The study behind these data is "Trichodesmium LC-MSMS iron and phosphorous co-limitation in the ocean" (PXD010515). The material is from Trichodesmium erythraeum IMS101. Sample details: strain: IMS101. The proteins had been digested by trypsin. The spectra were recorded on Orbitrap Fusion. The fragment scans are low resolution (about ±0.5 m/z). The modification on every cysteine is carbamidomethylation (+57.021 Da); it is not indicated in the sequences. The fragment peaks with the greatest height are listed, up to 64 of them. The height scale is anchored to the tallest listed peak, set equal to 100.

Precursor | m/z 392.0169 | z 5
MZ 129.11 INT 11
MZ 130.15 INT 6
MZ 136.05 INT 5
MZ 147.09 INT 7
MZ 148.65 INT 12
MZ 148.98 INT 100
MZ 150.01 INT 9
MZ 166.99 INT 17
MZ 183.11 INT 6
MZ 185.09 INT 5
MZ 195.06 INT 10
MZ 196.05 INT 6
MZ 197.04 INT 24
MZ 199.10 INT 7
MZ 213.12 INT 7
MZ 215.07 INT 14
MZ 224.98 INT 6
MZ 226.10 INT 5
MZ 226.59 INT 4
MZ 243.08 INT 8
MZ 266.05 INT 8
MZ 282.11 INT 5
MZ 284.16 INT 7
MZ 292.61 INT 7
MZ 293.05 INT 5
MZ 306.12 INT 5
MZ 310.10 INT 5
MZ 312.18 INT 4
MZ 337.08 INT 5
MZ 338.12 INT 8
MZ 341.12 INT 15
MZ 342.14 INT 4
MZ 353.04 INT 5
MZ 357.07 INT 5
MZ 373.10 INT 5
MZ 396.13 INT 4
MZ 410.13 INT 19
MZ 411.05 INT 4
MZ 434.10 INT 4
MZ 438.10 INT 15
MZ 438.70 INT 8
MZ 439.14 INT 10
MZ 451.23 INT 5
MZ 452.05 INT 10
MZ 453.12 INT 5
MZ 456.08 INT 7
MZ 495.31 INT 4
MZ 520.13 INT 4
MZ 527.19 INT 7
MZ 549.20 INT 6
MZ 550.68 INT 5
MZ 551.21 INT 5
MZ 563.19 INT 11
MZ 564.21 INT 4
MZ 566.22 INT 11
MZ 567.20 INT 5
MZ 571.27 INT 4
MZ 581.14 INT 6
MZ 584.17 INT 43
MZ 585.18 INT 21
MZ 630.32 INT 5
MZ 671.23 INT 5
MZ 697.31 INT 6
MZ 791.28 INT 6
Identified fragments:
147.09: y1+ +K
284.16: y2+ +H
341.12: y3+ +G
527.19: y5+ +GE
584.17: y6+ +G
697.31: y7+ +I
243.08: b2+ +EI
630.32: b11++
129.11: y1-H2O+
266.05: y2-H2O+
338.12: b3-H2O+
215.07: a2+
566.22: y6-H2O+ or y16-H2O+++
585.18: y6+ isotope
Possible sequences:
1. EILEAHKDPLIIGGEGHK [90%]
Modifications: none
Calculated monoisotopic mass: 1955.0476 Da
Error: +0.3 ppm
Explained intensity: 28%
Backbone bonds with an ion: 7 of 17
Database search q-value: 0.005
Protein: Photosystem I P700 chlorophyll a apoprotein A1 (psaA, Q10VT7)
Location: 323-340
Protein's organism: Trichodesmium erythraeum
Stretches of unproven order: E1-I2, L3-I11, G14-E15